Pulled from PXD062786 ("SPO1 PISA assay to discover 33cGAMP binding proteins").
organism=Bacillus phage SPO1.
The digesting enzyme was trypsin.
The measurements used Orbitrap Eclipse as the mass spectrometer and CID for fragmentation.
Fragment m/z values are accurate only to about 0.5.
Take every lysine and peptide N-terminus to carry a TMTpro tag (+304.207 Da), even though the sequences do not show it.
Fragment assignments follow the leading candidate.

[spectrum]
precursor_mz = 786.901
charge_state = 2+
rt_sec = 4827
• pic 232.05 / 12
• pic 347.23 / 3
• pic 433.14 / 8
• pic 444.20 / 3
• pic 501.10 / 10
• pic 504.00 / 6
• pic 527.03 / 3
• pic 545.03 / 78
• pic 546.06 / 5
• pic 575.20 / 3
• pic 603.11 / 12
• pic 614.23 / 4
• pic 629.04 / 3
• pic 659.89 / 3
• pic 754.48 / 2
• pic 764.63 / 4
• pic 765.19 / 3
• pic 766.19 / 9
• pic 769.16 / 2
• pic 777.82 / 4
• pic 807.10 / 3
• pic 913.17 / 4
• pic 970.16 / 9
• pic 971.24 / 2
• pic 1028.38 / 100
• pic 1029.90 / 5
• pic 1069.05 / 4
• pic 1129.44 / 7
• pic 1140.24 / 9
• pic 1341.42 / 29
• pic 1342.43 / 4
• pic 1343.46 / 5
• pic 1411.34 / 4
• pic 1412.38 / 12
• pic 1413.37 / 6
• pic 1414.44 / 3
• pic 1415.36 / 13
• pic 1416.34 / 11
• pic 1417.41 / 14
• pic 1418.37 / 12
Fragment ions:
y2 232.05
y4 444.20
y5 545.03
y6 659.89
y7 807.10
y8 970.16
y10 1140.24
b1 433.14
b2 504.00
b3 603.11
b4 766.19
b5 913.17
b6 1028.38
b7 1129.44
b9 1341.42
y5-H2O 527.03
a3 575.20
parent-H2O(2+) 777.82
y5+i 546.06
y8+i 971.24
b9+i 1342.43
Candidate: QAVYFDTPDGR
Estimated confidence: very strong, 99%
PTMs: only the fixed ones
Formula: C64[13C]7H106N16[15N]2O22
Calculated mass: 1571.7905 Da
Bond coverage: 8 of 10
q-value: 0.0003
Order not shown by the fragments: P8-D9, G10-R11